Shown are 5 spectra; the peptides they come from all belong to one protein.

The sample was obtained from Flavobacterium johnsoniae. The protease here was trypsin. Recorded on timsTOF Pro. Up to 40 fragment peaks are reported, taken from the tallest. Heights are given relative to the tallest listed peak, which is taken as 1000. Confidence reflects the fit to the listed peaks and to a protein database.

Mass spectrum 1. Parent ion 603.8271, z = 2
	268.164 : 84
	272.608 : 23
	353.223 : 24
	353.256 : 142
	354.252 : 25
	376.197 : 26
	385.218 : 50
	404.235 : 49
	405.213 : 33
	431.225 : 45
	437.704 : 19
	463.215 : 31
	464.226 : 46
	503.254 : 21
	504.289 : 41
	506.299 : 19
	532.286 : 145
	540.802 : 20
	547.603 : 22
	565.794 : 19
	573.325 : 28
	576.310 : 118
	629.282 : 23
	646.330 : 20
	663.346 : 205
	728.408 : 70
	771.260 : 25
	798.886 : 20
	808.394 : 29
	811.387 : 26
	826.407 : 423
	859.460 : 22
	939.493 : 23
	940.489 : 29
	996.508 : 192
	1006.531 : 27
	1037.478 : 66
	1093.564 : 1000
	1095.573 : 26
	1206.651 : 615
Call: IPGIYSLSNSR - 0.99
Ion assignments: b3 = 268.164; y3 = 376.197; y5 = 576.310; y6 = 663.346; y7-H2O = 808.394; y7 = 826.407; y8 = 939.493; y9 = 996.508; y10 = 1093.564; precursor = 1206.651

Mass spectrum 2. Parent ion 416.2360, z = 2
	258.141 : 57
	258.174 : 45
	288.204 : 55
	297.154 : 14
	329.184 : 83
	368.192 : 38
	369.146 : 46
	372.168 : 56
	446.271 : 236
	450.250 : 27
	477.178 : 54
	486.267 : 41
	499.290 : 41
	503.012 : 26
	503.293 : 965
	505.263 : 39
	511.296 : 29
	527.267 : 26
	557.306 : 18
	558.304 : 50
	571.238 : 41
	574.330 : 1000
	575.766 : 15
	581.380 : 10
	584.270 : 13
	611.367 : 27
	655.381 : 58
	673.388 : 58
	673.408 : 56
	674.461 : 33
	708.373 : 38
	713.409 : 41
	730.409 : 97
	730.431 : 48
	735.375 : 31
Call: TGVAGGTIR - 0.99
Ion assignments: b3 = 258.141; y2 = 288.204; b4 = 329.184; b5-H2O = 368.192; y4 = 446.271; y5-NH3 = 486.267; y5 = 503.293; y6-NH3 = 557.306; y6 = 574.330; y7-H2O = 655.381; y7 = 673.408; y8 = 730.431

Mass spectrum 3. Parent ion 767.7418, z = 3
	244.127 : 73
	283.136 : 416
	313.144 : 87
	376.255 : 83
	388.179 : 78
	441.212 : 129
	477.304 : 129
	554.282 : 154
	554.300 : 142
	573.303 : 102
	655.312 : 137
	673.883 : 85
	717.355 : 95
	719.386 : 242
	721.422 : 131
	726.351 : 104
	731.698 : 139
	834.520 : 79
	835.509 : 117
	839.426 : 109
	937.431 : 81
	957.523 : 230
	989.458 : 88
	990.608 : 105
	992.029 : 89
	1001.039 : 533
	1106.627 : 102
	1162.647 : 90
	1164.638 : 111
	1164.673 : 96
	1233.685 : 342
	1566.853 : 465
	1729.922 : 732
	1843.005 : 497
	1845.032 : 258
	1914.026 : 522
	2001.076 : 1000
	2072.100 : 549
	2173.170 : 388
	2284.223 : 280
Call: GATASALYGYLAGN[+0.9840]GVLMITTKK - 0.95
Ion assignments: ATA internal = 244.127; b4-H2O = 283.136; y3 = 376.255; b5 = 388.179; b6-H2O = 441.212; y4 = 477.304; b7-H2O = 554.300; y13 2+ = 673.883; b8-H2O = 717.355; y6 = 721.422; y7 = 834.520; b10-H2O = 937.431; y18 2+ = 957.523; y9 = 990.608; y19-H2O 2+ = 992.029; y19 2+ = 1001.039; y11 = 1162.647; y12 = 1233.685; y15 = 1566.853; y16 = 1729.922; y17 = 1843.005; y18 = 1914.026; y19 = 2001.076; y20 = 2072.100; y21 = 2173.170

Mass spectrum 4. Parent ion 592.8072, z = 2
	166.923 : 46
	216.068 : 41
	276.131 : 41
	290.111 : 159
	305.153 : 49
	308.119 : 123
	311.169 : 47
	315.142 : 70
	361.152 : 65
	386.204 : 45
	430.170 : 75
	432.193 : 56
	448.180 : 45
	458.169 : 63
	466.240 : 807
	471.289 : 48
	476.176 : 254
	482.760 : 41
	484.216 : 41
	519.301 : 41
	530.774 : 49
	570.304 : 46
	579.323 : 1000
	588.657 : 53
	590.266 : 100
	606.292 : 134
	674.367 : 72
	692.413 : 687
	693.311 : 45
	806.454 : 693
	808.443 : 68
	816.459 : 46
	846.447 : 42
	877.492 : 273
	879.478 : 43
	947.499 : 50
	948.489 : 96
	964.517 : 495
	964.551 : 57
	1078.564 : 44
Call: GYSANLISGFR - 0.99
Ion assignments: b3-H2O = 290.111; b3 = 308.119; b4-H2O = 361.152; SANL internal = 386.204; y4 = 466.240; b5-NH3 = 476.176; y9 2+ = 482.760; y5 = 579.323; b6 = 606.292; y6 = 692.413; y7 = 806.454; y8 = 877.492; y9-NH3 = 947.499; y9 = 964.517

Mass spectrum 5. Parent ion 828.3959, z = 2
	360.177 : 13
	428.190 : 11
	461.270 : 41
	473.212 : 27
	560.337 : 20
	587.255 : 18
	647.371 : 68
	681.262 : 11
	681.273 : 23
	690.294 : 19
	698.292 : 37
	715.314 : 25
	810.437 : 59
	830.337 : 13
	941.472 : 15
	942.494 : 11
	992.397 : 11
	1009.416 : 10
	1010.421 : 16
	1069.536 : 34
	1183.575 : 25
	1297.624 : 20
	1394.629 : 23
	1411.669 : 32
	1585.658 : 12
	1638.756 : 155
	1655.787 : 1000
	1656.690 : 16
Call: PFNNNQMYSVNSIK - 0.99
Ion assignments: y4 = 461.270; b4 = 473.212; y5 = 560.337; b5 = 587.255; y6 = 647.371; b6-NH3 = 698.292; b6 = 715.314; y7 = 810.437; y8 = 941.472; b8-NH3 = 992.397; b8 = 1009.416; y9 = 1069.536; y10 = 1183.575; y11 = 1297.624; y12-NH3 = 1394.629; y12 = 1411.669; precursor = 1655.787

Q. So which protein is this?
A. SusC-like TonB-dependent receptor (Fjoh_0403, A5FMY7).

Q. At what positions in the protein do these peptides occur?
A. GATASALYGYLAGNGVLMITTKK (230-252), GYSANLISGFR (433-443), TGVAGGTIR (583-591), IPGIYSLSNSR (608-618), PFNNNQMYSVNSIK (719-732).

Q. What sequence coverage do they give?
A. 6% of the sequence (68 out of 1083 residues).